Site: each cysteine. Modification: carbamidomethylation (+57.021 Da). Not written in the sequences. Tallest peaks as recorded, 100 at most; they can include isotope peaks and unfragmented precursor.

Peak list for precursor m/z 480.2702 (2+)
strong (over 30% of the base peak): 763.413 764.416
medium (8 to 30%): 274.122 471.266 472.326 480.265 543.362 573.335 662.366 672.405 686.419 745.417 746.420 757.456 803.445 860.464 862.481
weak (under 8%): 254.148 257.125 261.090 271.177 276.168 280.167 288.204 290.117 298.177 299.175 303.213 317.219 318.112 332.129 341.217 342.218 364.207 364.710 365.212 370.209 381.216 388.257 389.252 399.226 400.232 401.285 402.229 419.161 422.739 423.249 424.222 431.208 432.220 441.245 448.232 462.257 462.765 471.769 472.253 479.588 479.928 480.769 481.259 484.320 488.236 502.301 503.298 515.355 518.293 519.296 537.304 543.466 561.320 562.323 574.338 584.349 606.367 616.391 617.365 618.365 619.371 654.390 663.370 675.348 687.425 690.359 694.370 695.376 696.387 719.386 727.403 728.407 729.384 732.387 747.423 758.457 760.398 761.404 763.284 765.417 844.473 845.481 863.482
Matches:
- AMAIANAIGK (good)
- PVTTLCIR (speculative)
Modifications: none | Error: -1.2 ppm | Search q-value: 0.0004 | Stretches of unproven order: A1-M2, I8-K10
Peaks accounted for under the best match: y3 at 317.219, y4 at 388.257, y5 at 502.301, y6 at 573.335, y7 at 686.419, y8 at 757.456, b3 at 274.122, p-H2O++ at 471.266, p-H2O++ iso1 at 471.769, y6 iso1 at 574.338, y7 iso1 at 687.425, y8 iso1 at 758.457
Probable co-eluting peptide: TGMEAAIIR/2 at m/z 481.26, with y2 at 288.204, b3 at 290.117, y3 at 401.285, b4 at 419.161, y4 at 472.326, y5 at 543.362, y6 at 672.405, y7 at 803.445, y8 at 860.464

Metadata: Sample organism: Myxococcus xanthus DK 1622. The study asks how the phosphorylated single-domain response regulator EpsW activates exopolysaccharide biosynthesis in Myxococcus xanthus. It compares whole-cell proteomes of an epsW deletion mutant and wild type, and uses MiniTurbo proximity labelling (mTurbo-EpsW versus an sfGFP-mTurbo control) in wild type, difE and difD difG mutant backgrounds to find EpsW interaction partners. Experimental condition: strain: DK1622 background; material: cells. Protein cleavage by trypsin. Fragmentation by HCD; spectra measured on Orbitrap Exploris 480.